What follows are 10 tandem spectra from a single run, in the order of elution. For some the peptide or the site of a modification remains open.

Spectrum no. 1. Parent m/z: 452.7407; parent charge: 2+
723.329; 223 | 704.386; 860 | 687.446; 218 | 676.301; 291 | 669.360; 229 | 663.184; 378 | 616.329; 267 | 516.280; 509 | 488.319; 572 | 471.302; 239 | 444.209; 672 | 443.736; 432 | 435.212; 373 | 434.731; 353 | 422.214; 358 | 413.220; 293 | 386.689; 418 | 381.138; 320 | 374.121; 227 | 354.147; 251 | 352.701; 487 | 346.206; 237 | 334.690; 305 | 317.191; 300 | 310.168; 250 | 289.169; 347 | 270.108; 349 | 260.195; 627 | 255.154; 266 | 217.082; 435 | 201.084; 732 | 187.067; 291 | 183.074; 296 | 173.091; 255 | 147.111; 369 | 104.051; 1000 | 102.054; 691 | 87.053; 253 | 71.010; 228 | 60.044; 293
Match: EASEGK[+43.0058]LK
Posterior probability: 0.85
Alternatives: none found
Calculated monoisotopic mass: 903.4662 Da
Bonds covered: 4 of 7
Stretches of unproven order: E1-A2, S3-E4, G5-K6
Explained peaks:
723.329; 223 [?] | 704.386; 860 [y6] | 687.446; 218 [?] | 676.301; 291 [?] | 669.360; 229 [?] | 663.184; 378 [?] | 616.329; 267 [?] | 516.280; 509 [?] | 488.319; 572 [y4] | 471.302; 239 [?] | 444.209; 672 [?] | 443.736; 432 [prec-18^2] | 435.212; 373 [?] | 434.731; 353 [?] | 422.214; 358 [?] | 413.220; 293 [?] | 386.689; 418 [?] | 381.138; 320 [?] | 374.121; 227 [?] | 354.147; 251 [?] | 352.701; 487 [y6^2] | 346.206; 237 [?] | 334.690; 305 [?] | 317.191; 300 [?] | 310.168; 250 [?] | 289.169; 347 [?] | 270.108; 349 [b3-18] | 260.195; 627 [y2] | 255.154; 266 [?] | 217.082; 435 [?] | 201.084; 732 [b2] | 187.067; 291 [?] | 183.074; 296 [b2-18] | 173.091; 255 [a2] | 147.111; 369 [y1] | 104.051; 1000 [?] | 102.054; 691 [a1] | 87.053; 253 [?] | 71.010; 228 [?] | 60.044; 293 [immonium S]

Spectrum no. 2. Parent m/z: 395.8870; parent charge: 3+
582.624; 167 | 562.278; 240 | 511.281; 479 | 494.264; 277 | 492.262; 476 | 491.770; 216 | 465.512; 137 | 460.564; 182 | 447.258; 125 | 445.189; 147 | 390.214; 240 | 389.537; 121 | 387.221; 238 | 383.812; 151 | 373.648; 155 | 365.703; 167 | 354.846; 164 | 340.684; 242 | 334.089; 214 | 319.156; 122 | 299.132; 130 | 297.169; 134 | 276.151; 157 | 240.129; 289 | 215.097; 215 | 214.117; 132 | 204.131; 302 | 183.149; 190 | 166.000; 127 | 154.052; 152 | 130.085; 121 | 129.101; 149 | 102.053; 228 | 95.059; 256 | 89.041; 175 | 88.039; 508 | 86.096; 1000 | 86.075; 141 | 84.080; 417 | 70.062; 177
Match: [+27.9949]-SGKPLLDKDGK
Posterior probability: 0.45
Alternatives: S[+27.9949]GKPLLDKDGK (0.35)
Explained peaks (best match):
582.624; 167 [?] | 562.278; 240 [y5] | 511.281; 479 [b5] | 494.264; 277 [b5-17] | 492.262; 476 [?] | 491.770; 216 [b9^2] | 465.512; 137 [?] | 460.564; 182 [?] | 447.258; 125 [y4] | 445.189; 147 [?] | 390.214; 240 [prec-17^3] | 389.537; 121 [?] | 387.221; 238 [?] | 383.812; 151 [?] | 373.648; 155 [?] | 365.703; 167 [?] | 354.846; 164 [?] | 340.684; 242 [?] | 334.089; 214 [?] | 319.156; 122 [y3] | 299.132; 130 [?] | 297.169; 134 [?] | 276.151; 157 [?] | 240.129; 289 [?] | 215.097; 215 [?] | 214.117; 132 [?] | 204.131; 302 [y2] | 183.149; 190 [?] | 166.000; 127 [?] | 154.052; 152 [?] | 130.085; 121 [y1-17] | 129.101; 149 [y1-18] | 102.053; 228 [?] | 95.059; 256 [?] | 89.041; 175 [?] | 88.039; 508 [a1] | 86.096; 1000 [immonium L/I] | 86.075; 141 [?] | 84.080; 417 [immonium K-17] | 70.062; 177 [immonium P]

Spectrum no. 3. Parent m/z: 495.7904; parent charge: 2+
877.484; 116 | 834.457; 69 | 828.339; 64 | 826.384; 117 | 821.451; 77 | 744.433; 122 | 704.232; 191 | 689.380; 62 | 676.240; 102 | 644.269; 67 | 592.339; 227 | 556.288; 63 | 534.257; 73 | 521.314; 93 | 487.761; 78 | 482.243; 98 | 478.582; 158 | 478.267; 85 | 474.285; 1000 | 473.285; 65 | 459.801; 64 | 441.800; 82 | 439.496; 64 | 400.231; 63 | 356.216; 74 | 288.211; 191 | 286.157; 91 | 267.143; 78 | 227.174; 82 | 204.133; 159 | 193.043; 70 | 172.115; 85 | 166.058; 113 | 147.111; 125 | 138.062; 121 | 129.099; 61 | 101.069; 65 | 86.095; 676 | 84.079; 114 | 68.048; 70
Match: LGGK[+43.0058]AAFVGK
Posterior probability: 0.90
Alternatives: none found
Calculated monoisotopic mass: 989.5658 Da
Bonds covered: 5 of 9
Stretches of unproven order: G2-K4, A6-V8
Explained peaks:
877.484; 116 [y9] | 834.457; 69 [?] | 828.339; 64 [?] | 826.384; 117 [?] | 821.451; 77 [?] | 744.433; 122 [?] | 704.232; 191 [?] | 689.380; 62 [?] | 676.240; 102 [?] | 644.269; 67 [?] | 592.339; 227 [y6] | 556.288; 63 [?] | 534.257; 73 [?] | 521.314; 93 [y5] | 487.761; 78 [?] | 482.243; 98 [?] | 478.582; 158 [?] | 478.267; 85 [?] | 474.285; 1000 [?] | 473.285; 65 [?] | 459.801; 64 [?] | 441.800; 82 [?] | 439.496; 64 [?] | 400.231; 63 [?] | 356.216; 74 [?] | 288.211; 191 [?] | 286.157; 91 [?] | 267.143; 78 [?] | 227.174; 82 [?] | 204.133; 159 [y2] | 193.043; 70 [?] | 172.115; 85 [?] | 166.058; 113 [?] | 147.111; 125 [y1] | 138.062; 121 [?] | 129.099; 61 [?] | 101.069; 65 [?] | 86.095; 676 [immonium L/I] | 84.079; 114 [immonium K-17] | 68.048; 70 [?]

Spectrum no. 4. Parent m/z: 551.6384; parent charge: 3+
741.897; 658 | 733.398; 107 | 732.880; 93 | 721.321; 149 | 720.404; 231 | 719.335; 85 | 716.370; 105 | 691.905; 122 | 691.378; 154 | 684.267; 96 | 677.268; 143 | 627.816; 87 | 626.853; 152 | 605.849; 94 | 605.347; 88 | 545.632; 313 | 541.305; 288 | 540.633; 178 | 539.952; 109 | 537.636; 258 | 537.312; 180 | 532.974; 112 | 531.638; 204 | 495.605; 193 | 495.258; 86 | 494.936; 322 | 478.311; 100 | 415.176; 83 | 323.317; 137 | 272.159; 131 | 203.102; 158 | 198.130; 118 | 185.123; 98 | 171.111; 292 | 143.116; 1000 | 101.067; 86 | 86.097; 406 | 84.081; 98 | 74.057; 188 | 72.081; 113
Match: not identified

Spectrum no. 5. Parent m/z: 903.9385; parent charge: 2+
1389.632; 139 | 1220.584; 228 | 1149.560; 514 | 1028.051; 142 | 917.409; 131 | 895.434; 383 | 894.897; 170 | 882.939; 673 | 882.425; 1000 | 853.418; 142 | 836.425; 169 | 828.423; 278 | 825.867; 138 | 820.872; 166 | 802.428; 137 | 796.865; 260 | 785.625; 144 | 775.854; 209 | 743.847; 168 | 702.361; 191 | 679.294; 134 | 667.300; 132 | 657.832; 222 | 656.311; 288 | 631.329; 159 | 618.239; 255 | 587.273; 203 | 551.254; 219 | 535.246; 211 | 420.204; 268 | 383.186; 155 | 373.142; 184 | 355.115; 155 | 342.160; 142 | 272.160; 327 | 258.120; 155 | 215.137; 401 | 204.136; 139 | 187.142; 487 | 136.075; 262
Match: TLGEWAGLC[+57.0215]K[+43.0058]IDSEGK
Posterior probability: 0.55
Alternatives: TLGEWAGLC[+57.0215]KIDSEGK[+43.0058] (0.05)
Explained peaks (best match):
1389.632; 139 [y12-17] | 1220.584; 228 [y11] | 1149.560; 514 [y10] | 1028.051; 142 [?] | 917.409; 131 [?] | 895.434; 383 [prec-17^2] | 894.897; 170 [?] | 882.939; 673 [?] | 882.425; 1000 [?] | 853.418; 142 [y15^2] | 836.425; 169 [?] | 828.423; 278 [b8] | 825.867; 138 [?] | 820.872; 166 [?] | 802.428; 137 [?] | 796.865; 260 [y14^2] | 785.625; 144 [?] | 775.854; 209 [?] | 743.847; 168 [?] | 702.361; 191 [?] | 679.294; 134 [?] | 667.300; 132 [?] | 657.832; 222 [?] | 656.311; 288 [?] | 631.329; 159 [?] | 618.239; 255 [?] | 587.273; 203 [b5] | 551.254; 219 [?] | 535.246; 211 [y5] | 420.204; 268 [y4] | 383.186; 155 [b4-18] | 373.142; 184 [?] | 355.115; 155 [?] | 342.160; 142 [?] | 272.160; 327 [b3] | 258.120; 155 [?] | 215.137; 401 [b2] | 204.136; 139 [y2] | 187.142; 487 [a2] | 136.075; 262 [?]

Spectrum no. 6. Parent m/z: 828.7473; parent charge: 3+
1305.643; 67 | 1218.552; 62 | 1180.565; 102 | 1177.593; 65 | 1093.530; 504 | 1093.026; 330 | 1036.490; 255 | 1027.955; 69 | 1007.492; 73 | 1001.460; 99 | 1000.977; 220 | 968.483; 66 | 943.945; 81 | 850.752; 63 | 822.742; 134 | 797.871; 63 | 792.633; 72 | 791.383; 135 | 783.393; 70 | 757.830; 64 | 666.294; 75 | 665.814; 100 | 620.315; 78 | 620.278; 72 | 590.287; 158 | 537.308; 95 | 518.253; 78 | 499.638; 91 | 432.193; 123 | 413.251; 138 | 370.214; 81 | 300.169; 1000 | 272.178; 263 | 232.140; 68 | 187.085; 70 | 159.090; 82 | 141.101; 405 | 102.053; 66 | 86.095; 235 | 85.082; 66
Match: LWLANSDQLIEPNANSTYSGLR, carrying a sodium ion in place of a proton (+21.982 Da) at an undetermined site
Posterior probability: 0.40
Alternatives: none found
Explained peaks:
1305.643; 67 [b11] | 1218.552; 62 [?] | 1180.565; 102 [?] | 1177.593; 65 [?] | 1093.530; 504 [y20^2 isotope] | 1093.026; 330 [y20^2] | 1036.490; 255 [y19^2] | 1027.955; 69 [y19-17^2] | 1007.492; 73 [?] | 1001.460; 99 [?] | 1000.977; 220 [y18^2] | 968.483; 66 [y9] | 943.945; 81 [y17^2] | 850.752; 63 [?] | 822.742; 134 [prec-18^3] | 797.871; 63 [?] | 792.633; 72 [?] | 791.383; 135 [?] | 783.393; 70 [y7] | 757.830; 64 [?] | 666.294; 75 [?] | 665.814; 100 [y12^2] | 620.315; 78 [?] | 620.278; 72 [?] | 590.287; 158 [y11^2] | 537.308; 95 [?] | 518.253; 78 [?] | 499.638; 91 [?] | 432.193; 123 [?] | 413.251; 138 [b3] | 370.214; 81 [?] | 300.169; 1000 [b2] | 272.178; 263 [a2] | 232.140; 68 [?] | 187.085; 70 [?] | 159.090; 82 [immonium W] | 141.101; 405 [?] | 102.053; 66 [?] | 86.095; 235 [immonium L/I] | 85.082; 66 [?]

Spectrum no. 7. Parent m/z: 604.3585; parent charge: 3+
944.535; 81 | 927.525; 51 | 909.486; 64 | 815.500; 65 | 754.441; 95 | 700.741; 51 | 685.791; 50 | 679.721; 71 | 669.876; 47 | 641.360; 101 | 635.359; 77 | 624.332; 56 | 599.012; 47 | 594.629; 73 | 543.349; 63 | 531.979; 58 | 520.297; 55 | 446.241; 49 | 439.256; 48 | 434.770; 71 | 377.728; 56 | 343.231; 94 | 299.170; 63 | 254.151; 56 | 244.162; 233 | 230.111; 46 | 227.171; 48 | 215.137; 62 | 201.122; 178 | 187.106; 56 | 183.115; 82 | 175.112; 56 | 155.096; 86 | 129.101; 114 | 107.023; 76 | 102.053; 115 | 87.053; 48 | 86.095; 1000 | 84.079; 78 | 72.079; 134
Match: LSAAIANILETK[+43.0058]LSVPK
Posterior probability: 0.90
Alternatives: none found
Calculated monoisotopic mass: 1810.0564 Da
Bonds covered: 8 of 16
Stretches of unproven order: L1-S2, A3-N7, T11-K12, L13-S14, P16-K17
Explained peaks:
944.535; 81 [y8] | 927.525; 51 [y8-17] | 909.486; 64 [?] | 815.500; 65 [y7] | 754.441; 95 [b8] | 700.741; 51 [?] | 685.791; 50 [?] | 679.721; 71 [?] | 669.876; 47 [y12-17^2] | 641.360; 101 [b7] | 635.359; 77 [?] | 624.332; 56 [b7-17] | 599.012; 47 [?] | 594.629; 73 [?] | 543.349; 63 [y5] | 531.979; 58 [?] | 520.297; 55 [?] | 446.241; 49 [?] | 439.256; 48 [?] | 434.770; 71 [?] | 377.728; 56 [?] | 343.231; 94 [y3] | 299.170; 63 [int. IAN] | 254.151; 56 [b3-18] | 244.162; 233 [y2] | 230.111; 46 [int. SAA] | 227.171; 48 [?] | 215.137; 62 [?] | 201.122; 178 [b2] | 187.106; 56 [int. SV] | 183.115; 82 [b2-18] | 175.112; 56 [?] | 155.096; 86 [?] | 129.101; 114 [y1-18] | 107.023; 76 [?] | 102.053; 115 [?] | 87.053; 48 [?] | 86.095; 1000 [immonium L/I] | 84.079; 78 [?] | 72.079; 134 [immonium V]

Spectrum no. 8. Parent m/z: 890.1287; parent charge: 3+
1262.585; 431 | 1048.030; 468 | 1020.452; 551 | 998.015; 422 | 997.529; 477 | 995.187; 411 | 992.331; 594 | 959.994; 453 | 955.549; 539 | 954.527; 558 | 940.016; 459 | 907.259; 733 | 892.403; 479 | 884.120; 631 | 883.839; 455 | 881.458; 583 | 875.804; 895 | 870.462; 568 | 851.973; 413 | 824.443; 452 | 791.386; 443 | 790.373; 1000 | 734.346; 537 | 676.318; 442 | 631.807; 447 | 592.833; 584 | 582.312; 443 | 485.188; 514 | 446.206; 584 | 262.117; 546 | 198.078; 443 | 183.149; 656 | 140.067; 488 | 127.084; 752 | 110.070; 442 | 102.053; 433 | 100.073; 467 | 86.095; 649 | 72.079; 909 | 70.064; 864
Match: IKEDPSLK[+43.0058]PILEEIETGGPAAMMR
Posterior probability: 0.35
Alternatives: none found
Explained peaks:
1262.585; 431 [y12] | 1048.030; 468 [?] | 1020.452; 551 [y10] | 998.015; 422 [?] | 997.529; 477 [?] | 995.187; 411 [?] | 992.331; 594 [?] | 959.994; 453 [b17-17^2] | 955.549; 539 [?] | 954.527; 558 [b8] | 940.016; 459 [b16^2] | 907.259; 733 [?] | 892.403; 479 [?] | 884.120; 631 [prec-18^3] | 883.839; 455 [?] | 881.458; 583 [?] | 875.804; 895 [?] | 870.462; 568 [?] | 851.973; 413 [?] | 824.443; 452 [?] | 791.386; 443 [?] | 790.373; 1000 [y8] | 734.346; 537 [?] | 676.318; 442 [y6] | 631.807; 447 [y12^2] | 592.833; 584 [?] | 582.312; 443 [int. PILEE] | 485.188; 514 [?] | 446.206; 584 [y9^2] | 262.117; 546 [?] | 198.078; 443 [?] | 183.149; 656 [?] | 140.067; 488 [?] | 127.084; 752 [?] | 110.070; 442 [?] | 102.053; 433 [?] | 100.073; 467 [?] | 86.095; 649 [immonium L/I] | 72.079; 909 [?] | 70.064; 864 [immonium P]

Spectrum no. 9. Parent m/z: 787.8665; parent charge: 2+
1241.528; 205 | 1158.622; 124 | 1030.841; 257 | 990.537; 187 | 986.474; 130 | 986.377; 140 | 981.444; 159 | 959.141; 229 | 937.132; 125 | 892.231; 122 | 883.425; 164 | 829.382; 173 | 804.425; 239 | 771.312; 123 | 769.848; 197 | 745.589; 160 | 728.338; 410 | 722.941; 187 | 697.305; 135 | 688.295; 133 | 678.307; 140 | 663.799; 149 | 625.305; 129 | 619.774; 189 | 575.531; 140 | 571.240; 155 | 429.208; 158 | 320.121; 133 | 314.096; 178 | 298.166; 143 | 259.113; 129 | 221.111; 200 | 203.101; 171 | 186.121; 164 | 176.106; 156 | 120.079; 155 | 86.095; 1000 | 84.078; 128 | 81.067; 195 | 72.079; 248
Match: TSDGDIVSAIMELTT with a sodium ion in place of a proton (+21.982 Da); the site is not settled
Posterior probability: 0.40
Alternatives: none found
Explained peaks:
1241.528; 205 [b12] | 1158.622; 124 [?] | 1030.841; 257 [?] | 990.537; 187 [?] | 986.474; 130 [y9] | 986.377; 140 [?] | 981.444; 159 [?] | 959.141; 229 [?] | 937.132; 125 [?] | 892.231; 122 [?] | 883.425; 164 [?] | 829.382; 173 [?] | 804.425; 239 [?] | 771.312; 123 [?] | 769.848; 197 [?] | 745.589; 160 [?] | 728.338; 410 [?] | 722.941; 187 [?] | 697.305; 135 [?] | 688.295; 133 [?] | 678.307; 140 [?] | 663.799; 149 [?] | 625.305; 129 [?] | 619.774; 189 [?] | 575.531; 140 [?] | 571.240; 155 [b6-18] | 429.208; 158 [?] | 320.121; 133 [?] | 314.096; 178 [?] | 298.166; 143 [?] | 259.113; 129 [?] | 221.111; 200 [y2] | 203.101; 171 [y2-18] | 186.121; 164 [?] | 176.106; 156 [?] | 120.079; 155 [?] | 86.095; 1000 [immonium L/I] | 84.078; 128 [?] | 81.067; 195 [?] | 72.079; 248 [immonium V]

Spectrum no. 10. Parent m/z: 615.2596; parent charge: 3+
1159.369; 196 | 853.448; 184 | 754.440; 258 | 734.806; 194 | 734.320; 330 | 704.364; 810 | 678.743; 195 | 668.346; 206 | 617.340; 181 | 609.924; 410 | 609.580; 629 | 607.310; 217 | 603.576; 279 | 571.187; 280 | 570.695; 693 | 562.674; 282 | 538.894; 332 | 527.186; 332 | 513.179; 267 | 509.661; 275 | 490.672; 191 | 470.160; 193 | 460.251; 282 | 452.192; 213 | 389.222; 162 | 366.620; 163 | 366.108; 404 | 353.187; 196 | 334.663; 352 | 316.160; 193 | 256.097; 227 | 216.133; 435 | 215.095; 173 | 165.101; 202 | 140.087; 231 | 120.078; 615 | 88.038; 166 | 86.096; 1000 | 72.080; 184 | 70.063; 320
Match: DDFLSDFFDPFSPTR, carrying a calcium ion in place of two protons (+37.947 Da) at an undetermined site
Posterior probability: 0.40
Alternatives: none found
Explained peaks:
1159.369; 196 [?] | 853.448; 184 [?] | 754.440; 258 [?] | 734.806; 194 [?] | 734.320; 330 [?] | 704.364; 810 [y6] | 678.743; 195 [?] | 668.346; 206 [?] | 617.340; 181 [?] | 609.924; 410 [?] | 609.580; 629 [prec-17^3] | 607.310; 217 [y5] | 603.576; 279 [?] | 571.187; 280 [?] | 570.695; 693 [?] | 562.674; 282 [?] | 538.894; 332 [?] | 527.186; 332 [?] | 513.179; 267 [?] | 509.661; 275 [?] | 490.672; 191 [?] | 470.160; 193 [?] | 460.251; 282 [y4] | 452.192; 213 [?] | 389.222; 162 [?] | 366.620; 163 [?] | 366.108; 404 [?] | 353.187; 196 [?] | 334.663; 352 [?] | 316.160; 193 [?] | 256.097; 227 [?] | 216.133; 435 [?] | 215.095; 173 [?] | 165.101; 202 [?] | 140.087; 231 [?] | 120.078; 615 [immonium F] | 88.038; 166 [a1] | 86.096; 1000 [immonium L/I] | 72.080; 184 [?] | 70.063; 320 [immonium P]

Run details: Biological source: Morus alba. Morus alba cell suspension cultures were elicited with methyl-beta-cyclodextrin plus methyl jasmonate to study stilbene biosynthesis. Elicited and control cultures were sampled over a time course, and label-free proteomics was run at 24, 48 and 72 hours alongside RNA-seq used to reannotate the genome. Conditions of this sample: material: suspension culture cells; extract: total protein, phenol extraction, tryptic digest. Proteins were digested with trypsin. The measurements used 6550 iFunnel Q-TOF LC/MS as the mass spectrometer and CID for fragmentation.